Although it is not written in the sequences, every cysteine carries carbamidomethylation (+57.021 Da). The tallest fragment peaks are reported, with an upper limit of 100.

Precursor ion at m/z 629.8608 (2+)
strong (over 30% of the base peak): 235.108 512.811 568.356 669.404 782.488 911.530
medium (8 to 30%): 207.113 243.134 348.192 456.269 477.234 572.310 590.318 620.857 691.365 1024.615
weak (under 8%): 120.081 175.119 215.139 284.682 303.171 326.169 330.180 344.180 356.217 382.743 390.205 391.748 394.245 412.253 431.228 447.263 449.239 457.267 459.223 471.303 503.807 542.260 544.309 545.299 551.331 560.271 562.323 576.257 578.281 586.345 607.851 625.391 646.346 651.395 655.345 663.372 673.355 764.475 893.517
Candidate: SFIELTPPAKR
Match probability: 99%
Chemical formula: C58H95N15O16 | Cleavages seen: 8 of 10 | Neutral mass: 1257.707 Da | Stretches of unproven order: P8-K10
Fragment assignments: {"y5": 568.356, "y6": 669.404, "b2": 235.108, "y8": 911.530, "y7": 782.488, "y9++": 512.811, "b4": 477.234, "b3": 348.192, "p-H2O++": 620.857, "a2": 207.113, "b5-H2O": 572.310, "y8++": 456.269, "IE internal": 243.134, "b5": 590.318, "y9": 1024.615, "b6": 691.365, "b4-H2O": 459.223, "b6-H2O": 673.355, "a4": 449.239, "a5": 562.323, "y1": 175.119, "IEL internal": 356.217, "y4": 471.303, "y8-H2O++": 447.263, "PPAK internal": 394.245, "y9-H2O++": 503.807, "y10++": 586.345, "y8-H2O": 893.517, "y7++": 391.748, "LT internal": 215.139, "IELT internal": 457.267, "a6": 663.372, "b3-H2O": 330.180, "y5++": 284.682, "ELT internal": 344.180, "ELT-H2O internal": 326.169, "y5-NH3": 551.331, "FIE internal": 390.205, "y7-H2O": 764.475, "imm. F": 120.081, "y7-H2O++": 382.743, "y6-H2O": 651.395}

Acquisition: Experimental condition: run type: standard. Ion dissociation was performed by HCD. Material: synthetic peptides.